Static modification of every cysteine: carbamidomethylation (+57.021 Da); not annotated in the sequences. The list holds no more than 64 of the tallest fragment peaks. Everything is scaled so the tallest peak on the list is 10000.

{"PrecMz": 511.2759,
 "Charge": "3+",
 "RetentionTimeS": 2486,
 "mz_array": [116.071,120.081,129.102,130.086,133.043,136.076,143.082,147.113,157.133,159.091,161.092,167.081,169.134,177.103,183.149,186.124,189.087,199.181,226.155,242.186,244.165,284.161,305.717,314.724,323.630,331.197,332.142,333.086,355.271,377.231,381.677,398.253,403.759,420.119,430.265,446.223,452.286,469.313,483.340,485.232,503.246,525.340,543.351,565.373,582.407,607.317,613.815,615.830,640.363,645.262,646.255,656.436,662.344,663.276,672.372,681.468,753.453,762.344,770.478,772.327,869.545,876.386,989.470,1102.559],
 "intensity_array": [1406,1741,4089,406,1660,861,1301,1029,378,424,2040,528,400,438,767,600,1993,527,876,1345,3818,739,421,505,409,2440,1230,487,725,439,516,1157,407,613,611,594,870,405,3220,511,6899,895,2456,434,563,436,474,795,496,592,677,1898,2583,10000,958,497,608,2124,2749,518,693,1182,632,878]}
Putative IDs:
1. STLKLINVCGDSPK [99%]
Mods: only the fixed ones
Elemental formula: C65H114N18O22S
Calculated mass: 1530.8076 Da
Intensity explained: 74%
Bonds covered: 12 of 13
Measured neutral mass: 1530.806 Da
Residues the ladder does not order: S1-T2
Fragment matches: {"y6": 663.276, "y5": 503.246, "y1-H2O": 129.102, "y2": 244.165, "b7": 770.478, "b5": 543.351, "y3": 331.197, "y7": 762.344, "a2": 161.092, "b2": 189.087, "b6": 656.436, "imm C(cam)": 133.043, "int LK": 242.186, "y6++": 332.142, "y8": 876.386, "y1": 147.113, "y12++": 672.372, "b5-H2O": 525.340, "y10": 1102.559, "y2-H2O": 226.155, "y11++": 615.830, "b3-H2O": 284.161, "int LKL": 355.271, "b8": 869.545, "y6-NH3": 646.255, "y9": 989.470, "int CGDS": 420.119, "b4": 430.265, "b7-NH3": 753.453, "y4": 446.223, "y6-H2O": 645.262, "y7++": 381.677, "y5-H2O": 485.232, "int CGD": 333.086, "b7-NH3++": 377.231, "y11-NH3++": 607.317, "y6-NH3++": 323.630, "y1-NH3": 130.086, "int KLIN": 469.313}

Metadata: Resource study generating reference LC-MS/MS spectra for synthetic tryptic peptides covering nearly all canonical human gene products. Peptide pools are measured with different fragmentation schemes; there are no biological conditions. Recorded for this sample: run type: standard. Ions fragmented via HCD. Source: synthetic peptides.